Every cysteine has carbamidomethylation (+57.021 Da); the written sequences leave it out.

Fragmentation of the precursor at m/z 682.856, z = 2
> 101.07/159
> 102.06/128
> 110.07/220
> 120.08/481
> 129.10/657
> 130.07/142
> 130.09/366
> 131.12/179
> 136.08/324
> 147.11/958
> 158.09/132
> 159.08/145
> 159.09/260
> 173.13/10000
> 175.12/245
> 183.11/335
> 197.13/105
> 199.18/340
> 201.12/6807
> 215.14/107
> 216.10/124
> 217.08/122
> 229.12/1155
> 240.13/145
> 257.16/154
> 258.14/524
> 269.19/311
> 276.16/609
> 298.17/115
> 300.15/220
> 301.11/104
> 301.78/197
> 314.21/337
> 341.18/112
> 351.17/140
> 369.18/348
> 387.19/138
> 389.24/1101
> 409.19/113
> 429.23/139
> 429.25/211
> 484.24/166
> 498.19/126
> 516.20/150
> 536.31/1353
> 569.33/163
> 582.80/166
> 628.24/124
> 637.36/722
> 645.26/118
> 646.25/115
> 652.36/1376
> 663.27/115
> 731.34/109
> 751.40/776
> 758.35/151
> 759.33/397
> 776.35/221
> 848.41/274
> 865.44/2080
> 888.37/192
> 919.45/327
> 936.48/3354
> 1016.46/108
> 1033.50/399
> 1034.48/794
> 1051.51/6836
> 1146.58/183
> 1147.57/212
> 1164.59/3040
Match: SLIDANNTFLEK, 99%
Theoretical neutral mass: 1363.6983 Da
Cleavages seen: 10 of 11
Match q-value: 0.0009
Protein match: N-alpha-acetyltransferase 15, NatA auxiliary subunit-like isoform X1 (LOC104228252, A0A1U7WKB3)
Position in protein: 750-761
Observed mass: 1363.697 Da
Peak annotations:
147.11  y1
276.16  y2
389.24  y3
536.31  y4
637.36  y5
751.40  y6
865.44  y7
936.48  y8
1051.51  y9
1164.59  y10
582.80  y10 2+
201.12  b2
314.21  b3
429.23  b4
129.10  y1-H2O
130.09  y1-NH3
258.14  y2-H2O
848.41  y7-NH3
919.45  y8-NH3
1033.50  y9-H2O
1034.48  y9-NH3
1146.58  y10-H2O
1147.57  y10-NH3
183.11  b2-H2O
173.13  a2
216.10  internal NT
229.12  internal ID
300.15  internal IDA
301.11  internal DAN
102.06  immonium E
120.08  immonium F

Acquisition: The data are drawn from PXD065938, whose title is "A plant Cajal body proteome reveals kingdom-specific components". This one is from Nicotiana benthamiana. Proteins were proteolysed with trypsin. Processing: isotope clusters collapsed and converted to charge 1; other peaks left as measured.